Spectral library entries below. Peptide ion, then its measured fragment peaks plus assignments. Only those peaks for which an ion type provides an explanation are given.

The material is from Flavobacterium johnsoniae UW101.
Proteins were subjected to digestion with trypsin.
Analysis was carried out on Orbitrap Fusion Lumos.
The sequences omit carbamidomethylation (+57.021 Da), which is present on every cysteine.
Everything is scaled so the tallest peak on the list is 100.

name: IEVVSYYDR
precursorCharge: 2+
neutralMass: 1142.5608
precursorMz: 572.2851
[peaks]
{136.075, 12} <imm Y>
{159.112, 33} <internal VS-CO>
{171.149, 10} <internal VV-CO>
{175.118, 28} <y1+>
{187.107, 13} <internal VS>
{199.143, 5} <internal VV>
{201.123, 7} <internal EV-CO>
{211.107, 5} <internal EV-H2O>
{215.138, 64} <a2+>
{229.118, 5} <internal EV>
{243.133, 84} <b2+>
{251.102, 4} <internal SY>
{342.202, 16} <b3+>
{436.181, 5} <y3-NH3+>
{453.209, 7} <y3+>
{616.270, 17} <y4+>
{703.302, 73} <y5+>
{802.370, 62} <y6+>
{901.439, 100} <y7+>
{1012.474, 6} <y8-H2O+>
{1030.482, 30} <y8+>
Posterior probability: 0.99

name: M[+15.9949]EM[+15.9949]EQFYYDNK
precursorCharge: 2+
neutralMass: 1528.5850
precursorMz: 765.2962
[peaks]
{129.102, 100} <y1-H2O+>
{130.086, 7} <y1-NH3+>
{136.075, 62} <imm Y>
{147.112, 13} <y1+>
{244.129, 10} <y2-NH3+>
{249.090, 28} <a2+>
{259.074, 11} <b2-H2O+>
{261.155, 61} <y2+>
{277.085, 30} <b2+>
{311.140, 6} <internal FY>
{359.156, 9} <y3-NH3+>
{360.122, 18} <b3-CH4SO+>
{376.182, 19} <y3+>
{424.120, 14} <b3+>
{539.245, 45} <y4+>
{553.165, 7} <b4+>
{681.224, 11} <b5+>
{702.308, 38} <y5+>
{849.377, 31} <y6+>
{960.404, 8} <y7-NH3+>
{961.412, 9} <y7-NH3+ isotope>
{977.435, 11} <y7+>
{1088.464, 10} <y8-H2O+>
{1106.476, 22} <y8+>
{1189.513, 9} <y9-CH4SO+>
{1253.520, 8} <y9+>
Posterior probability: 0.99